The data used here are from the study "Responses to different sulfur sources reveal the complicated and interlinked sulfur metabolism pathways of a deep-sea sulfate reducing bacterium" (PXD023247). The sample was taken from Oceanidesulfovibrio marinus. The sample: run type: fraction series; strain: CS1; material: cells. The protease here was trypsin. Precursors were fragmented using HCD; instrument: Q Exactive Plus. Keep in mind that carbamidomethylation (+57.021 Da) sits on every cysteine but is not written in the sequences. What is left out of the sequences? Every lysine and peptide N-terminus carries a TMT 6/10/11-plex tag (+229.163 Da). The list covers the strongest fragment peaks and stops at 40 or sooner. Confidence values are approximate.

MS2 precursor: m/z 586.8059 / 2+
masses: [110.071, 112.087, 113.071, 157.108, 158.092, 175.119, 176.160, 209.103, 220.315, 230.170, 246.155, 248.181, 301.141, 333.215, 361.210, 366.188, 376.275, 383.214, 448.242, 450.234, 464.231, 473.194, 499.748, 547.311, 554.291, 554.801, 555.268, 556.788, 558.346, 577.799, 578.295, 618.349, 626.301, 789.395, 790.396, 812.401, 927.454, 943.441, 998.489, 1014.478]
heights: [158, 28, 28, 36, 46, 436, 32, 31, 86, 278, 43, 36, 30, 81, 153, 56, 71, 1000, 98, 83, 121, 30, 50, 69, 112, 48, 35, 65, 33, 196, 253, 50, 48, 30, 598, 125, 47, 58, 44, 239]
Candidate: MSVAGDHAR
Assignment confidence: 0.99
Mods: only the fixed ones | Elemental formula: C45[13C]4H82N15[15N]O15S | Precursor error: +0.1 ppm | Explained intensity: 81% | Cleavages seen: 7 of 8 | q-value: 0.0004 | Neutral mass: 1171.597 Da | Peptide ends: one end was not made by the enzyme
Fragment ions:
  110.071 imm. H
  112.087 imm. R-NH3
  157.108 y1-H2O
  158.092 y1-NH3
  175.119 y1
  209.103 int(HA)
  230.170 cleaved tag
  246.155 y2
  333.215 a1
  361.210 b1
  366.188 y3-NH3
  383.214 y3
  448.242 b2
  464.231 b7(2+)
  499.748 b8(2+)
  547.311 b3
  555.268 y5
  577.799 parent-H2O(2+)
  578.295 parent-NH3(2+)
  618.349 b4
  626.301 y6
  790.396 b6
  812.401 y8
  927.454 b7
  998.489 b8